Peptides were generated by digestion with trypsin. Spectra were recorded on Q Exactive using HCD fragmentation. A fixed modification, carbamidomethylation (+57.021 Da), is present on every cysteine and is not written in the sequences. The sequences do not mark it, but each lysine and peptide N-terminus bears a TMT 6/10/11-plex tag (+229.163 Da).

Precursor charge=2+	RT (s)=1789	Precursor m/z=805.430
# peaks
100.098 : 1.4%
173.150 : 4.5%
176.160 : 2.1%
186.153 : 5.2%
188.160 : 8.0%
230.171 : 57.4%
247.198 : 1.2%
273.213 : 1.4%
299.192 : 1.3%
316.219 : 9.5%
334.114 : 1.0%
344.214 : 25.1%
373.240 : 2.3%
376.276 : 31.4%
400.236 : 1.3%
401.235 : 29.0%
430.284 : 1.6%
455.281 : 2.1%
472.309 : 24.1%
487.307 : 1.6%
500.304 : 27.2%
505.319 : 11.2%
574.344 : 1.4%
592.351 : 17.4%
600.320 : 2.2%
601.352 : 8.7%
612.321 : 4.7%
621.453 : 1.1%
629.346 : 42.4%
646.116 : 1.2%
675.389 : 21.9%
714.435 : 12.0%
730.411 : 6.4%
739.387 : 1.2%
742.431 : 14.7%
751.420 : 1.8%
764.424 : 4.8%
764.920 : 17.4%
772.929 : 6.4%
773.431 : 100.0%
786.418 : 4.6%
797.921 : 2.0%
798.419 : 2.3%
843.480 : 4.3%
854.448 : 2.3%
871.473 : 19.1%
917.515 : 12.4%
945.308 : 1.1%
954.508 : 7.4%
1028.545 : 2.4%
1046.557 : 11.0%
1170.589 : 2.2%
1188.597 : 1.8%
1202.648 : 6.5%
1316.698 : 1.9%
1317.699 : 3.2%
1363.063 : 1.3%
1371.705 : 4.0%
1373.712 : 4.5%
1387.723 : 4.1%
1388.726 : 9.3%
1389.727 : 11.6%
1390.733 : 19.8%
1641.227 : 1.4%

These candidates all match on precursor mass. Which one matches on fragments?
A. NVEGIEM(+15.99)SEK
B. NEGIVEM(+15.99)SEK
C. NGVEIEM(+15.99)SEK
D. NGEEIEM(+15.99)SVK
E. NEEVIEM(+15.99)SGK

Choice C (NGVEIEM(+15.99)SEK). Matching b and y ions: 8 for A, 7 for B, 10 for C, 3 for D and 2 for E.

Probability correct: 0.99
Assigned peaks: 230.171 tag ion; 316.219 a(1); 344.214 b(1); 373.240 a(2); 376.276 y(1); 401.235 b(2); 472.309 a(3); 487.307 y(2)-H2O; 500.304 b(3); 505.319 y(2); 574.344 y(3)-H2O; 592.351 y(3); 601.352 a(4); 612.321 b(4)-NH3; 629.346 b(4); 675.389 y(4)-CH4SO; 714.435 a(5); 739.387 y(4); 742.431 b(5); 773.431 parent-CH4SO 2+; 843.480 a(6); 854.448 b(6)-NH3; 871.473 b(6); 917.515 y(6)-CH4SO; 954.508 b(7)-CH4SO; 1046.557 y(7)-CH4SO; 1170.589 b(9)-CH4SO; 1202.648 y(9)-CH4SO